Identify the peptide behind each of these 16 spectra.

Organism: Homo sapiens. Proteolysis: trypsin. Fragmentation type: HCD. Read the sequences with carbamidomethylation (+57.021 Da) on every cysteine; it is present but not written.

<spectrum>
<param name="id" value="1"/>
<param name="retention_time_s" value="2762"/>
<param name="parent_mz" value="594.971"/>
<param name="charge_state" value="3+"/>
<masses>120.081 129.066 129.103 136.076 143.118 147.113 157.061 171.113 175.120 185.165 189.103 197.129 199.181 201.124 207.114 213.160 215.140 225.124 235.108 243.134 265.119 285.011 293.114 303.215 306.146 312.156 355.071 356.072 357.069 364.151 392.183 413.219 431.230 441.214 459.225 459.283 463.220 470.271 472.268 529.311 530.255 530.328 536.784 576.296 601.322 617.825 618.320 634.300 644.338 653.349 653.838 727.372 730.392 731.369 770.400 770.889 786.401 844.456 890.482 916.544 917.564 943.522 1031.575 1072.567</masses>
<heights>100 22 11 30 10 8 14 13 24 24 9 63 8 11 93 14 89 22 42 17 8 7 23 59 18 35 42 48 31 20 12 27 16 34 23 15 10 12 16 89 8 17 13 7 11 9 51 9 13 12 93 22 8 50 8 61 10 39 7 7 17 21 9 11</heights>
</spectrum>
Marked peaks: 175.12 = y1, 303.22 = y2, 529.31 = y4, 644.34 = y5, 731.37 = y6, 844.46 = y7, 943.52 = y8, 472.27 = y8^2, 1072.57 = y9, 536.78 = y9^2, 618.32 = y10^2, 653.84 = y11^2, 727.37 = y12^2, 770.89 = y13^2, 243.13 = b2, 225.12 = b2-H2O, 312.16 = b3-H2O, 459.23 = b4-H2O, 215.14 = a2, 185.17 = int. VL-CO, 201.12 = int. IS, 207.11 = int. SF-CO, 213.16 = int. VL, 235.11 = int. SF, 265.12 = int. YE-CO, 293.11 = int. YE, 306.15 = int. SFA, 364.15 = int. AYE, 392.18 = int. YEV, 463.22 = int. AYEV, 120.08 = immonium F, 136.08 = immonium Y
Proposed sequence: EISFAYEVLSN(deam)PEKR (99%)

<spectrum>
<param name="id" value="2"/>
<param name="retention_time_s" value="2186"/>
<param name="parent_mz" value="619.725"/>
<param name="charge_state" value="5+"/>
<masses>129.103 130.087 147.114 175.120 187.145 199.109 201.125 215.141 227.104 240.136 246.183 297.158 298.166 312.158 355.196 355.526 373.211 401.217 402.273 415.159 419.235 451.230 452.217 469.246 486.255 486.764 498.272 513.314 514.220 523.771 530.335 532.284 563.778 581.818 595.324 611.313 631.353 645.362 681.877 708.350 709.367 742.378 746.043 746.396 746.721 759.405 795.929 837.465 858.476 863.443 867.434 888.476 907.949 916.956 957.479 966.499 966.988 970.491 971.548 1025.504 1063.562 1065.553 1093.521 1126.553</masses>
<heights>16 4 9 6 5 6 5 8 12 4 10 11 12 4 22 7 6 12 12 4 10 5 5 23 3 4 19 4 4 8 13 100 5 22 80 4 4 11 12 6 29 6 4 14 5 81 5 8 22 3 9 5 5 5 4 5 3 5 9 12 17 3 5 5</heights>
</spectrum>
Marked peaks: 175.12 = y1, 401.22 = y3, 498.27 = y4, 595.32 = y5, 298.17 = y5^2, 709.37 = y6, 837.47 = y7, 419.24 = y7^2, 966.50 = y8, 1063.56 = y9, 532.28 = y9^2, 581.82 = y10^2, 631.35 = y11^2, 681.88 = y12^2, 746.40 = y13^2, 795.93 = y14^2, 523.77 = y9-NH3^2, 867.43 = y15-NH3^2, 187.15 = int. IT-CO, 199.11 = int. PE-CO, 201.13 = int. SI, 215.14 = int. IT, 227.10 = int. PE, 469.25 = int. PEKN
Proposed sequence: GSKKGSIDVEKITCVETVVPEKNPPPER selected as M+1 (90%)

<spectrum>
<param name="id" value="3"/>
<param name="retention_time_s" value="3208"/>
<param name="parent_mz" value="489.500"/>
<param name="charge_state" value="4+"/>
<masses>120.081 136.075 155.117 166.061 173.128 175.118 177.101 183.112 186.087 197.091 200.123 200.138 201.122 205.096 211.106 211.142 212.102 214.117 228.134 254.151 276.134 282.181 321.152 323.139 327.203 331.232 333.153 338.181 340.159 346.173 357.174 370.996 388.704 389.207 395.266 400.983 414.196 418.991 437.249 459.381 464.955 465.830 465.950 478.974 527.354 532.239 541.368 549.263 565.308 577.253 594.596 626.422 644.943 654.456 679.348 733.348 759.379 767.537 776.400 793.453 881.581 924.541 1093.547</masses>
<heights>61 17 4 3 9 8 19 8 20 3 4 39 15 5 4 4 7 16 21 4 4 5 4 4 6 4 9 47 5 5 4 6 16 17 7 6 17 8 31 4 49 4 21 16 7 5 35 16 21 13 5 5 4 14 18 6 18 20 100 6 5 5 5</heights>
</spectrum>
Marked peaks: 175.12 = y1, 338.18 = y2, 437.25 = y3, 565.31 = y4, 679.35 = y5, 776.40 = y6, 388.70 = y6^2, 228.13 = b2, 357.17 = b3, 414.20 = b4, 733.35 = b7, 321.15 = y2-NH3, 759.38 = y6-NH3, 211.11 = b2-NH3, 200.14 = a2, 177.10 = int. GF-CO, 186.09 = int. AN, 205.10 = int. GF, 211.14 = int. LP, 212.10 = int. PN, 276.13 = int. GFA, 333.15 = int. FAN, 340.16 = int. PNQ, 120.08 = immonium F, 136.08 = immonium Y, 389.21 = y6^2 isotope
Proposed sequence: NLEGYVGFANLPNQVYR selected as M+1 (90%)

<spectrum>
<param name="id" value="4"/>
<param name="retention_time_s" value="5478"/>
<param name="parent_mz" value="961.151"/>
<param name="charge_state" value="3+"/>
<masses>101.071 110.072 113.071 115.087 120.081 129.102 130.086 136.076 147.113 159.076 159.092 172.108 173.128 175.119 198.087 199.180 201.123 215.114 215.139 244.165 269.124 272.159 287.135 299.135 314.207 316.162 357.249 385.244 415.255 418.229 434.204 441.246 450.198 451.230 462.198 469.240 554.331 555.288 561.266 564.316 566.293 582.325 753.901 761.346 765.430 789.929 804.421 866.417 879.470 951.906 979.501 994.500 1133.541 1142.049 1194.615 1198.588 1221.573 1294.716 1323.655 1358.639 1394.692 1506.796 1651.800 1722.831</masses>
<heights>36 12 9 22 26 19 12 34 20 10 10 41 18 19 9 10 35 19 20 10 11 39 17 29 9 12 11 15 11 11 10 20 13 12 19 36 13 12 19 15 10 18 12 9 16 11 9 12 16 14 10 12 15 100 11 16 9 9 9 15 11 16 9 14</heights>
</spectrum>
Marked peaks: 147.11 = y1, 418.23 = y4, 555.29 = y5, 765.43 = y7, 879.47 = y8, 994.50 = y9, 1194.62 = y11, 1323.66 = y12, 1394.69 = y13, 1651.80 = y15, 1722.83 = y16, 1142.05 = y21^2, 1198.59 = y22^2, 215.11 = b2, 316.16 = b3, 129.10 = y1-H2O, 130.09 = y1-NH3, 201.12 = y2-NH3, 272.16 = y3-NH3, 1133.54 = y21-NH3^2, 198.09 = b2-NH3, 299.14 = b3-NH3, 469.24 = b5-NH3, 582.33 = b6-NH3, 159.08 = int. TG, 385.24 = int. TGLI, 451.23 = int. LHEA, 462.20 = int. PSNY, 561.27 = int. PSNYV, 101.07 = immonium Q, 110.07 = immonium H, 136.08 = immonium Y
Proposed sequence: GR(cit)TGLIPSNYVAEQAESIDNPLHEAAK (99%)

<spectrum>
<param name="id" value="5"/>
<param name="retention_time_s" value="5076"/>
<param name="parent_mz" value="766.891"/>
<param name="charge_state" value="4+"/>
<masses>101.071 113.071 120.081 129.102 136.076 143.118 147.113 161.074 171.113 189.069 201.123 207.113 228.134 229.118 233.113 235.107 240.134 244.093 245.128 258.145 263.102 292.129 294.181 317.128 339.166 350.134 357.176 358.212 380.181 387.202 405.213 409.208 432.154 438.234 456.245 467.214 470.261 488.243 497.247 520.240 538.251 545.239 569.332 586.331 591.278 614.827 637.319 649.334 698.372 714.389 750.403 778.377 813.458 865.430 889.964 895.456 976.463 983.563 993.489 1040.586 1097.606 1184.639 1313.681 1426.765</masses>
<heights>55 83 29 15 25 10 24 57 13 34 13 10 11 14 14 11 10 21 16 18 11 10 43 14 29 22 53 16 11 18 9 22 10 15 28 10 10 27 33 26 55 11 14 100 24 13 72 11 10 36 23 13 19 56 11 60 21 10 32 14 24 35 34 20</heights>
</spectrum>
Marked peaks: 147.11 = y1, 294.18 = y2, 409.21 = y3, 538.25 = y4, 637.32 = y5, 750.40 = y6, 865.43 = y7, 993.49 = y8, 497.25 = y8^2, 357.18 = b3, 129.10 = y1-H2O, 520.24 = y4-H2O, 976.46 = y8-NH3, 488.24 = y8-H2O^2, 339.17 = b3-H2O, 101.07 = a1, 456.25 = int. QDLV, 120.08 = immonium F
Proposed sequence: QLDSLLGERGNLEGELKSMQDLVEDFK selected as M+1 (85%)

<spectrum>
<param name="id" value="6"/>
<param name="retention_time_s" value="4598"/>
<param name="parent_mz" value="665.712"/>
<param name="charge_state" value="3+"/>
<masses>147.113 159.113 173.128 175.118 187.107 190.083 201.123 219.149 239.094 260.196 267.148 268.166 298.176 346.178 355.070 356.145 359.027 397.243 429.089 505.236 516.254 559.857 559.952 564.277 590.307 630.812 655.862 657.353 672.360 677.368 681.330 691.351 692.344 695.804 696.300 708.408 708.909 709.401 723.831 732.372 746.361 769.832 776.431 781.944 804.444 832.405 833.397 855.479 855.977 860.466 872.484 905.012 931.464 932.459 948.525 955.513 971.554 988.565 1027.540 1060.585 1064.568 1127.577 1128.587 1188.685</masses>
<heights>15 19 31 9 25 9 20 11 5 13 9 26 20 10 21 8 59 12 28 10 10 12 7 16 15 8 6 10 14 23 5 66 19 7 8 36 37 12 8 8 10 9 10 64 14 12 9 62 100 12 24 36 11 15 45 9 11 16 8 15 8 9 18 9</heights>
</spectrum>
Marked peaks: 147.11 = y1, 260.20 = y2, 732.37 = y6, 860.47 = y7, 988.57 = y8, 1188.69 = y10, 708.41 = y13^2, 781.94 = y14^2, 855.48 = y15^2, 905.01 = y16^2, 948.53 = y17^2, 187.11 = b2, 268.17 = b3-H2O, 159.11 = a2, 708.91 = y13^2 isotope, 855.98 = y15^2 isotope
Proposed sequence: VSVFFGGLSIKKDEEVLK (99%)

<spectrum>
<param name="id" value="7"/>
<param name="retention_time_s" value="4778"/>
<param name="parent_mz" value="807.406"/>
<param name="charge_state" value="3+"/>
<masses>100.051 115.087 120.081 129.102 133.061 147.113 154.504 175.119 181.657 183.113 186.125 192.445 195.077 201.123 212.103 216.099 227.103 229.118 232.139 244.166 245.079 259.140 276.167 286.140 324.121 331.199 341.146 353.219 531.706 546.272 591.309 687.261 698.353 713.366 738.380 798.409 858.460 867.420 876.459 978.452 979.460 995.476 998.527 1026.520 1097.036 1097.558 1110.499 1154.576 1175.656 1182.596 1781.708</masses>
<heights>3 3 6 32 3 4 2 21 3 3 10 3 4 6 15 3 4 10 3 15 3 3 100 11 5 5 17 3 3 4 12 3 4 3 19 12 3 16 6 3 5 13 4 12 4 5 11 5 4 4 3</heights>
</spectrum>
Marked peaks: 175.12 = y1, 276.17 = y2, 591.31 = y5, 738.38 = y6, 867.42 = y7, 995.48 = y8, 1110.50 = y9, 229.12 = b2, 286.14 = b3, 798.41 = b7, 1026.52 = b9, 1182.60 = b11, 713.37 = b13^2, 259.14 = y2-NH3, 978.45 = y8-NH3, 201.12 = a2, 998.53 = a9, 186.13 = int. GK, 120.08 = immonium F
Proposed sequence: LN(deam)GLENRVEVGKDQEFTVDTR (99%)

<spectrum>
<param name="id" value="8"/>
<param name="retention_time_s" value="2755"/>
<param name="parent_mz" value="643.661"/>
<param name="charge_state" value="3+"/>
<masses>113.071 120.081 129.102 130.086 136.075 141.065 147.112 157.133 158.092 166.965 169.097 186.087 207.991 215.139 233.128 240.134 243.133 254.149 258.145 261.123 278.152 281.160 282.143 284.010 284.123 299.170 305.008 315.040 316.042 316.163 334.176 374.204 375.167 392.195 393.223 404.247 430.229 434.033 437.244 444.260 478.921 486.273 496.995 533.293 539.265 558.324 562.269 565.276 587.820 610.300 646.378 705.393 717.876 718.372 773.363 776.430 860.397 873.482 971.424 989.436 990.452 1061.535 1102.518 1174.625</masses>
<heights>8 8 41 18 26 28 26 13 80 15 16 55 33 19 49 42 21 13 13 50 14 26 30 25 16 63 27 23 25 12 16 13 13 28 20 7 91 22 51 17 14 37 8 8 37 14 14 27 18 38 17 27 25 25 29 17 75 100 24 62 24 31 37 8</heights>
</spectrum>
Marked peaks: 147.11 = y1, 278.15 = y2, 392.20 = y3, 539.27 = y4, 610.30 = y5, 773.36 = y6, 860.40 = y7, 989.44 = y8, 1102.52 = y9, 258.15 = b2, 129.10 = y1-H2O, 130.09 = y1-NH3, 261.12 = y2-NH3, 375.17 = y3-NH3, 971.42 = y8-H2O, 240.13 = b2-H2O, 120.08 = immonium F, 136.08 = immonium Y
Proposed sequence: EKIAAKN(deam)ALESYAFNMK (95%)

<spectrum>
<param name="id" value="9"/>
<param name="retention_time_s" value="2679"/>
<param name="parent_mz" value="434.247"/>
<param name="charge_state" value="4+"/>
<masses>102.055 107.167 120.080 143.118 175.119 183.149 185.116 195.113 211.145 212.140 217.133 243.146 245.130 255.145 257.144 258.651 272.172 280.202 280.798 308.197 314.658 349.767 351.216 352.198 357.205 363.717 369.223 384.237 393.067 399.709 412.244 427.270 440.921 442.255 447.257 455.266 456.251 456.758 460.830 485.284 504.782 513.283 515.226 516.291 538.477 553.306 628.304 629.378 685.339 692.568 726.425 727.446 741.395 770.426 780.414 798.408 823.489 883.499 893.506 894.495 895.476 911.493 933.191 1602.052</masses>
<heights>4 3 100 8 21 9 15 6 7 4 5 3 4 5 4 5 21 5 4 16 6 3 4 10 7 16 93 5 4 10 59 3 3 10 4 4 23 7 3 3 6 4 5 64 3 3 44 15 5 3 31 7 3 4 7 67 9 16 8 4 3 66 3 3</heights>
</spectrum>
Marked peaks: 175.12 = y1, 272.17 = y2, 369.22 = y3, 185.12 = y3^2, 516.29 = y4, 258.65 = y4^2, 629.38 = y5, 726.43 = y6, 363.72 = y6^2, 823.49 = y7, 412.24 = y7^2, 384.24 = b3, 513.28 = b4, 257.14 = b4^2, 628.30 = b5, 314.66 = b5^2, 741.40 = b6, 798.41 = b7, 399.71 = b7^2, 911.49 = b8, 456.25 = b8^2, 504.78 = b9^2, 553.31 = b10^2, 255.15 = y2-NH3, 351.22 = y3-H2O, 352.20 = y3-NH3, 780.41 = b7-H2O, 485.28 = a4, 883.50 = a8, 183.15 = int. LP-CO, 195.11 = int. PP, 211.15 = int. LP, 217.13 = int. FP-CO, 245.13 = int. FP, 308.20 = int. LPP, 455.27 = int. PPLF, 102.06 = immonium E, 120.08 = immonium F
Proposed sequence: LRNEDLGLPPLFPPR (99%)

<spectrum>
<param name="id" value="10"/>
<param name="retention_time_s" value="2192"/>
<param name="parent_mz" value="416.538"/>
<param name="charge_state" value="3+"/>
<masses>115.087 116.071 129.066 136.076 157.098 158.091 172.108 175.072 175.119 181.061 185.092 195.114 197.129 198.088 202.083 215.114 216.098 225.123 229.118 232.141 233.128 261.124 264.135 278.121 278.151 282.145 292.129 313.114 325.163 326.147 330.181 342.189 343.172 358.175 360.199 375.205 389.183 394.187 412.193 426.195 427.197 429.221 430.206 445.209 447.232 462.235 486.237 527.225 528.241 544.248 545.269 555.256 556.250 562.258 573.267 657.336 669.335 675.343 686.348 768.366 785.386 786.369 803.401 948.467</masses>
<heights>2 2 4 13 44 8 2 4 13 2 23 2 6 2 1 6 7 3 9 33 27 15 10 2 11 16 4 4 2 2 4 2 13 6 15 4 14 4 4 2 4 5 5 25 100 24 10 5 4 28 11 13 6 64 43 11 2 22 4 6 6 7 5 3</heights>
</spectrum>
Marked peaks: 175.12 = y1, 232.14 = y2, 360.20 = y3, 447.23 = y4, 562.26 = y5, 675.34 = y6, 803.40 = y7, 185.09 = b2, 282.15 = b3, 445.21 = b4, 573.27 = b5, 686.35 = b6, 158.09 = y1-NH3, 215.11 = y2-NH3, 342.19 = y3-H2O, 343.17 = y3-NH3, 429.22 = y4-H2O, 430.21 = y4-NH3, 544.25 = y5-H2O, 657.34 = y6-H2O, 785.39 = y7-H2O, 786.37 = y7-NH3, 264.14 = b3-H2O, 427.20 = b4-H2O, 555.26 = b5-H2O, 157.10 = a2, 545.27 = a5, 195.11 = int. PP, 198.09 = int. SQ-H2O, 216.10 = int. SQ, 229.12 = int. LD, 233.13 = int. PY-CO, 261.12 = int. PY, 292.13 = int. YQ, 358.18 = int. PPY, 389.18 = int. PYQ, 486.24 = int. PPYQ, 136.08 = immonium Y
Proposed sequence: SPPYQLDSQGR (99%)

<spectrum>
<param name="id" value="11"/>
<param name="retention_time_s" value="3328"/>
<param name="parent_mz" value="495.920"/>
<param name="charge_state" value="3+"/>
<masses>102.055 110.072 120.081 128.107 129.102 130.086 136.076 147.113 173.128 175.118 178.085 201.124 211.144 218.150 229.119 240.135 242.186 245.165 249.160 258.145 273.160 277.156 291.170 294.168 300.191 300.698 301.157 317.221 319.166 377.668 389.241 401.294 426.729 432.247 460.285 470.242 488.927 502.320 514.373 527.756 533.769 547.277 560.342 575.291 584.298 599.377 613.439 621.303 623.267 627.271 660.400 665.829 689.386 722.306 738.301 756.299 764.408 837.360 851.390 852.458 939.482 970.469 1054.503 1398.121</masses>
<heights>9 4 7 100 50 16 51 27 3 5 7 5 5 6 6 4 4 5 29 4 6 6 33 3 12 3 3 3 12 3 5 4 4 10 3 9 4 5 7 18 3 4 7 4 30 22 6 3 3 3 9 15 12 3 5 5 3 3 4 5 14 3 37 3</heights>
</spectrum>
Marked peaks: 147.11 = y1, 218.15 = y2, 317.22 = y3, 560.34 = y5, 689.39 = y6, 852.46 = y7, 426.73 = y7^2, 939.48 = y8, 470.24 = y8^2, 584.30 = y10^2, 665.83 = y11^2, 319.17 = b2, 432.25 = b3, 547.28 = b4, 1054.50 = b8, 527.76 = b8^2, 129.10 = y1-H2O, 130.09 = y1-NH3, 201.12 = y2-NH3, 300.19 = y3-NH3, 575.29 = y10-H2O^2, 301.16 = b2-H2O, 128.11 = a1, 291.17 = a2, 229.12 = int. ID, 240.14 = int. EK-H2O, 249.16 = int. YI-CO, 258.15 = int. EK, 277.16 = int. YI, 102.06 = immonium E, 136.08 = immonium Y
Proposed sequence: (ac)-LYIDSYEKDVAK (99%)

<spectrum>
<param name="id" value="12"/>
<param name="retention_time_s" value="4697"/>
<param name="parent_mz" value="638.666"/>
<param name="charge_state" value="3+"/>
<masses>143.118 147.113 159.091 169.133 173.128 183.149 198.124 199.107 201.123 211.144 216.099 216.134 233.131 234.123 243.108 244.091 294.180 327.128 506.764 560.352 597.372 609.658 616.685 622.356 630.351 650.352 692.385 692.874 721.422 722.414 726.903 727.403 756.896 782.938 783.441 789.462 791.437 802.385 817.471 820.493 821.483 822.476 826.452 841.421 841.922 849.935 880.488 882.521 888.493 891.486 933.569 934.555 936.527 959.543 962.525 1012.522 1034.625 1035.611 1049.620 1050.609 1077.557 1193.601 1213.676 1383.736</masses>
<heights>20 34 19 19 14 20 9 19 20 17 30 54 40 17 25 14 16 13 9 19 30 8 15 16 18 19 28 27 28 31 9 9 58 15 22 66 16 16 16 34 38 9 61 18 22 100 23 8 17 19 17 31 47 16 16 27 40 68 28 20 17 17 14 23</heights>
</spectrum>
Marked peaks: 147.11 = y1, 294.18 = y2, 789.46 = y6, 936.53 = y7, 1049.62 = y8, 1383.74 = y11, 756.90 = y12^2, 849.94 = y13^2, 609.66 = y14^3, 216.13 = b2, 841.42 = y13-NH3^2, 198.12 = b2-H2O, 199.11 = b2-NH3, 159.09 = immonium W, 841.92 = y13-NH3^2 isotope
Proposed sequence: SKWEGNYLFPRELFK (99%)

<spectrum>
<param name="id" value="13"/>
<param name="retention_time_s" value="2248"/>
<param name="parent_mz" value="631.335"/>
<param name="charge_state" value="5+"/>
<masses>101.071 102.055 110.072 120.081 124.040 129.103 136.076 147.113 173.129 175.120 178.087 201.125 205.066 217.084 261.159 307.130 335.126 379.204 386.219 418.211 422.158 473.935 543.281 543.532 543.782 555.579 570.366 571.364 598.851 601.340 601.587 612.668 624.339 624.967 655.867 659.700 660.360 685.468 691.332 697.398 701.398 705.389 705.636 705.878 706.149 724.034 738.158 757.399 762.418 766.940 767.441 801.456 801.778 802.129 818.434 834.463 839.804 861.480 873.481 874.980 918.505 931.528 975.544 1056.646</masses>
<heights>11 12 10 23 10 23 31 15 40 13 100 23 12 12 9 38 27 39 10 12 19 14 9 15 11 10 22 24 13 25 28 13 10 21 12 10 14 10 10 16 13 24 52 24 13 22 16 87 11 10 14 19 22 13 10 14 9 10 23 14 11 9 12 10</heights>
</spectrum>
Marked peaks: 175.12 = y1, 418.21 = y3, 660.36 = y5, 757.40 = y6, 379.20 = y6^2, 931.53 = y16^2, 659.70 = y17^3, 697.40 = y18^3, 801.46 = y21^3, 839.80 = y22^3, 873.48 = y23^3, 335.13 = b2, 422.16 = b3, 724.03 = b19^3, 178.09 = a1, 307.13 = a2, 101.07 = immonium Q, 102.06 = immonium E, 110.07 = immonium H, 136.08 = immonium Y
Proposed sequence: (ac)-YESLTDPSKLDSGKELHINLIPNKQDR (90%)

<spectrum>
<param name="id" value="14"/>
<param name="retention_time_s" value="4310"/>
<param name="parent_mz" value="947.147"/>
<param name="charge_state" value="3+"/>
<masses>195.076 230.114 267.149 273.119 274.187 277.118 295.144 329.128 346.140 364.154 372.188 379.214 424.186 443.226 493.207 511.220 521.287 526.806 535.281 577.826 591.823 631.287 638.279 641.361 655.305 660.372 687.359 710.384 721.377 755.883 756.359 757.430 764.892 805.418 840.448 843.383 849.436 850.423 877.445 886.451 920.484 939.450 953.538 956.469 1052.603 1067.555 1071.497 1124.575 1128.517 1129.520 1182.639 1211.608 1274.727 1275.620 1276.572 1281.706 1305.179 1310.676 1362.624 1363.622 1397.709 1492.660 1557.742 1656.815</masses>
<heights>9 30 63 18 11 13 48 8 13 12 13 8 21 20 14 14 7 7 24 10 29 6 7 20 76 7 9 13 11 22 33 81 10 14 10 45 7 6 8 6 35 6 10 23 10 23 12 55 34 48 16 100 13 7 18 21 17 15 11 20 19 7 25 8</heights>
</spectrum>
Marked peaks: 274.19 = y2, 660.37 = y6, 757.43 = y7, 379.21 = y7^2, 920.48 = y8, 1067.56 = y9, 1124.58 = y10, 1211.61 = y11, 1310.68 = y12, 1397.71 = y13, 1557.74 = y14, 1656.82 = y15, 1305.18 = y23^2, 230.11 = b2, 956.47 = b8, 535.28 = b9^2, 1182.64 = b10, 591.82 = b10^2, 1281.71 = b11, 641.36 = b11^2, 721.38 = b12^2, 764.89 = b13^2, 886.45 = b16^2, 687.36 = b6-H2O, 939.45 = b8-NH3, 755.88 = b13-H2O^2, 805.42 = b14-H2O^2, 849.44 = b15-NH3^2, 877.45 = b16-H2O^2
Proposed sequence: TQPLQHHNLLVCSVSGFYPGSIEVR selected as M+1 (90%)

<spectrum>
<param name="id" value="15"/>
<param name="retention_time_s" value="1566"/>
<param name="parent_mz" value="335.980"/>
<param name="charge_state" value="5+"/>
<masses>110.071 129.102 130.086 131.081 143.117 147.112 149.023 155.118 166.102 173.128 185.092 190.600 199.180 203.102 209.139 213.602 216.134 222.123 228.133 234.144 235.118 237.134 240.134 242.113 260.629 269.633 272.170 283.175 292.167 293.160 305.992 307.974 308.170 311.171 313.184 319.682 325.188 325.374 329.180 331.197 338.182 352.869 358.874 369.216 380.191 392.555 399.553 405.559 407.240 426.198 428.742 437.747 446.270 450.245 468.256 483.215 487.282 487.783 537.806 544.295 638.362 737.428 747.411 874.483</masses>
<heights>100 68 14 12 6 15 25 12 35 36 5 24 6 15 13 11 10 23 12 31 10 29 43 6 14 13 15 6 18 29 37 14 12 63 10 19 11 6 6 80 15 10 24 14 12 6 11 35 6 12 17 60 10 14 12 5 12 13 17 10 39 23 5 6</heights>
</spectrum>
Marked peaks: 147.11 = y1, 234.14 = y2, 331.20 = y3, 166.10 = y3^2, 468.26 = y4, 638.36 = y6, 319.68 = y6^2, 737.43 = y7, 369.22 = y7^2, 874.48 = y8, 437.75 = y8^2, 292.17 = y8^3, 487.28 = y9^2, 325.19 = y9^3, 537.81 = y10^2, 358.87 = y10^3, 392.56 = y11^3, 329.18 = b3, 129.10 = y1-H2O, 130.09 = y1-NH3, 216.13 = y2-H2O, 313.18 = y3-H2O, 450.25 = y4-H2O, 428.74 = y8-H2O^2, 240.13 = b2-H2O, 311.17 = b3-H2O, 426.20 = b4-H2O, 213.60 = b4-H2O^2, 483.22 = b5-H2O, 242.11 = b5-H2O^2, 185.09 = int. PS, 203.10 = int. TT, 209.14 = int. VH-CO, 235.12 = int. HP, 237.13 = int. VH, 308.17 = int. GIH, 338.18 = int. TVH, 407.24 = int. HVGI, 110.07 = immonium H, 487.78 = y9^2 isotope
Proposed sequence: EKAN(deam)GTTVHVGIHPSK (99%)

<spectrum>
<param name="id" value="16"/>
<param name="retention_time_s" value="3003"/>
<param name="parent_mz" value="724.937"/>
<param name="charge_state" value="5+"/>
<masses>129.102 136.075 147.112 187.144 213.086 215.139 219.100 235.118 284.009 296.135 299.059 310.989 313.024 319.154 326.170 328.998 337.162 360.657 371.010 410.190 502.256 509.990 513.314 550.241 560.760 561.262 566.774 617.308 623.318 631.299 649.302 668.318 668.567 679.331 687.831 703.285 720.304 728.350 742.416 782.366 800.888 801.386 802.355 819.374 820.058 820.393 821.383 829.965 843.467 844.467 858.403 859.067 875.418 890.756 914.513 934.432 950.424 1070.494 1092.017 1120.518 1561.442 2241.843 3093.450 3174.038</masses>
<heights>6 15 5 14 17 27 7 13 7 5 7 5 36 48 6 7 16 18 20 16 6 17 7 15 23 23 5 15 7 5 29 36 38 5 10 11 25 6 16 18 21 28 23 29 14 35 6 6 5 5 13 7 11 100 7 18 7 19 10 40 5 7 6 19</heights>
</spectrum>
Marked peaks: 147.11 = y1, 875.42 = y8, 502.26 = y9^2, 566.77 = y10^2, 623.32 = y11^2, 687.83 = y12^2, 800.89 = y14^2, 858.40 = y15^2, 782.37 = y19^3, 820.06 = y20^3, 890.76 = y22^3, 934.43 = y23^3, 129.10 = y1-H2O, 728.35 = y7-H2O, 679.33 = y12-NH3^2, 703.29 = b5-H2O, 802.36 = b6-H2O, 326.17 = int. PDL, 550.24 = int. HPWE, 136.08 = immonium Y, 801.39 = y14^2 isotope, 820.39 = y20^3 isotope
Proposed sequence: (ac)-EHPWEVMPDLYFYRDPEEIEKEEQAAAEK (90%)